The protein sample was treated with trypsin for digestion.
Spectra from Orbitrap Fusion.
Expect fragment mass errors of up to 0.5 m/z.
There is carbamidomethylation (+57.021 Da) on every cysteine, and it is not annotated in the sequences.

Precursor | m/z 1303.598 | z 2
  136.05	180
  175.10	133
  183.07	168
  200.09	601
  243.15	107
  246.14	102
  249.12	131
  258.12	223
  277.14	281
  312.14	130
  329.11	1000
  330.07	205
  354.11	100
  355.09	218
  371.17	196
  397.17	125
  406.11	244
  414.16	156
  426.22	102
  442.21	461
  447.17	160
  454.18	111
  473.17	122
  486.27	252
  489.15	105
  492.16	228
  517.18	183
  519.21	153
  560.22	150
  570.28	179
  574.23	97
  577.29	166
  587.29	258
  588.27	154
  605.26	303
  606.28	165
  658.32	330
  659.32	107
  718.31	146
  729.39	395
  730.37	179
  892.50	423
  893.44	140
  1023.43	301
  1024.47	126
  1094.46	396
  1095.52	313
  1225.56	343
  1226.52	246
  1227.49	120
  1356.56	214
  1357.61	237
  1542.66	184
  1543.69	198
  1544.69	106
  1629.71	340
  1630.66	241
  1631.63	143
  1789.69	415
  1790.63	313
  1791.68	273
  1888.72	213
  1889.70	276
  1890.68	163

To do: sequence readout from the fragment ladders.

Precursor: m/z 1303.598; charge: 2+; neutral mass: 2605.181 Da.

The y series is read from the C-terminus and starts from water plus a proton (19.018):
y1 175.10: +156.08 = R
y2 246.14: +71.04 = A
y4 473.17: +227.03 = a mass that would fit A + R, or K/Q + V, or L/I + N
y6 658.32: +185.15 = a mass that would fit A + N, or G + K/Q
y7 729.39: +71.07 = A
y8 892.50: +163.11 = Y
y9 1023.43: +130.93 = M
y10 1094.46: +71.03 = A
y11 1225.56: +131.10 = M
y12 1356.56: +131.00 = M
y? 1542.66: +186.10 = a mass that would fit W, or A + D, or E + G, or S + V
y? 1629.71: +87.05 = S
y? 1789.69: +159.98 = C(+57.02)
y? 1888.72: +99.03 = V
Between the last y ion and the whole peptide (MH+): 717.47 = a gap, left open

b-ion ladder, read starting at the N-terminus, from a single proton (1.007):
b2 200.09: +199.08 = a mass that would fit A + K/Q
b3 329.11: +129.02 = E
b4 442.21: +113.10 = L/I
b5 605.26: +163.05 = Y
b6 718.31: +113.05 = L/I

Partial sequence: [199.08 Da]ELYLVCS[186.10 Da]MMAMYA[185.15 Da][227.03 Da]AR. L = Leu or Ile.

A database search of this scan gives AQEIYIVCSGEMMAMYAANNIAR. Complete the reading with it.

199.08 = AQ (calculated 199.096)
186.10 = GE (calculated 186.064)
185.15 = AN (calculated 185.080)
227.03 = NI (calculated 227.127)
Whole peptide: calculated 2605.180 Da, measured 2605.181.

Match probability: 99%
Ions assigned:
- Y immonium, 136.05
- y1, 175.10
- b2-NH3, 183.07
- b2, 200.09
- y2, 246.14
- b3-NH3, 312.14
- b3, 329.11
- a4, 414.16
- b4, 442.21
- y4, 473.17
- y5-NH3, 570.28
- a5, 577.29
- y5 or b5-H2O, 587.29
- b5, 605.26
- y6, 658.32
- y6 isotope, 659.32
- b6, 718.31
- y7, 729.39
- y7 isotope, 730.37
- y8, 892.50
- y8 isotope, 893.44
- y9, 1023.43
- y9 isotope, 1024.47
- y10, 1094.46
- y10 isotope, 1095.52
- y11, 1225.56
- y11 isotope, 1226.52
- y12, 1356.56
- y14, 1542.66
- y14 isotope, 1543.69
- y15, 1629.71
- y15 isotope, 1630.66
- y16, 1789.69
- y16 isotope, 1790.63
- y17, 1888.72
- y17 isotope, 1889.70